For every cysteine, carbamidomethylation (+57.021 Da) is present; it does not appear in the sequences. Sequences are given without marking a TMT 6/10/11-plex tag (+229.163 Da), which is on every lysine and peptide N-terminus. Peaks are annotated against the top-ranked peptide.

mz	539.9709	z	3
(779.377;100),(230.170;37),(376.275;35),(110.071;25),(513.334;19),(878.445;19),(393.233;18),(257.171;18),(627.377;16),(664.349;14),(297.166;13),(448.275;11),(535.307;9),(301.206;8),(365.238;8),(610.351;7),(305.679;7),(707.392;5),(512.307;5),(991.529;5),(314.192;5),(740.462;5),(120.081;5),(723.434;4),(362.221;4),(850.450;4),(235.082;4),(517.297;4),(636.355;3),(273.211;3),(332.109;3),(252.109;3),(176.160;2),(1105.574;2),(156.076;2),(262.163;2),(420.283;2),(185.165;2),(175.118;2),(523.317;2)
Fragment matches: 376.275 y1 | 513.334 y2 | 257.171 y2^2 | 627.377 y3 | 314.192 y3^2 | 740.462 y4 | 301.206 b1 | 448.275 b2 | 535.307 b3 | 664.349 b4 | 779.377 b5 | 878.445 b6 | 991.529 b7 | 1105.574 b8 | 610.351 y3-NH3 | 305.679 y3-NH3^2 | 723.434 y4-NH3 | 362.221 y4-NH3^2 | 517.297 b3-H2O | 273.211 a1 | 420.283 a2 | 636.355 a4 | 850.450 a6 | 252.109 int(NH) | 332.109 int(SED) | 110.071 imm(H) | 120.081 imm(F) | 230.170 tag ion
Proposed peptides:
1) AFSEDVLNHK 99%
Modifications: only the fixed ones; Theoretical neutral mass: 1616.8928 Da; Precursor mass error: -1.2 ppm; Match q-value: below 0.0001; Protein match: Staphylococcal nuclease domain-containing protein 1 (Tudor-SN, Q9W0S7); Protein positions: 834-843; Organism: Drosophila melanogaster; Neutral mass: 1616.891 Da; Order taken from the database: none

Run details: Source species: Drosophila melanogaster. The sample: material: embryos; time: 18-24 h after egg laying; extract: anti-HA immunoprecipitation; mixed conditions: BRWD3-HA IP and Oregon-R control IP, 3 replicates each. The proteins had been digested by trypsin. Acquisition details: instrument Orbitrap Fusion, fragmentation HCD.